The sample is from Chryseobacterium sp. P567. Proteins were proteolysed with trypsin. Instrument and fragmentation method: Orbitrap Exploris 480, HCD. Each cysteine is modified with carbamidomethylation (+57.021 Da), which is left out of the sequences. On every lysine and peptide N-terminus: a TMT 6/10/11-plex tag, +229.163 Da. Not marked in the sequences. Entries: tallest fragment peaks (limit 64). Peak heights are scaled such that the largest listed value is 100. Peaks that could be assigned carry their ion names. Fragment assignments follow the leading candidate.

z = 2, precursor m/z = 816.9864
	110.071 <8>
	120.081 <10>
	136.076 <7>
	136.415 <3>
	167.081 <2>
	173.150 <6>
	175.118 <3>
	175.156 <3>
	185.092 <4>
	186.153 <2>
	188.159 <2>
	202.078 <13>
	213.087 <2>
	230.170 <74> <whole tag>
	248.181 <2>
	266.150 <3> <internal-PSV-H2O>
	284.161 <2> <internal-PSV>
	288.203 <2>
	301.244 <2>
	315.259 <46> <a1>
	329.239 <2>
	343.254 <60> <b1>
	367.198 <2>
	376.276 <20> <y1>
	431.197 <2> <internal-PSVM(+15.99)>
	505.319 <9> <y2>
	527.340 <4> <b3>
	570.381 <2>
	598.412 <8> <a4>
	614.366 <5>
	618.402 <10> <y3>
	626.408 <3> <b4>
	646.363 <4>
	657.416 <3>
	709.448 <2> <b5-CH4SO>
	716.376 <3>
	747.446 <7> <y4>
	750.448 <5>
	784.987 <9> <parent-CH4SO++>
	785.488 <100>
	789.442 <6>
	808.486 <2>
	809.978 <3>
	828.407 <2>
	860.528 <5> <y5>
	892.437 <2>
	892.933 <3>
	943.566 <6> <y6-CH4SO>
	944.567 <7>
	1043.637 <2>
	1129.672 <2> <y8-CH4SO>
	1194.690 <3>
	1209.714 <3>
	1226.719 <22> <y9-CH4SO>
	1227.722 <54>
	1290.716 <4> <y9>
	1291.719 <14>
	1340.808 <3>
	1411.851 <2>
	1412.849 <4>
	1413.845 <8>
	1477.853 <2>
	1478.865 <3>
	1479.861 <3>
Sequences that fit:
- IPSVM(+15.99)LELEK (0.99)
Formula: C68[13C]8H131N13[15N]2O21S
Mass error: +0.5 ppm
Matched intensity: 48%
Cleavages seen: 8 of 9
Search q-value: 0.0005
Protein: Phosphoribosylformylglycinamidine cyclo-ligase (purM, A0AAD0YTJ3)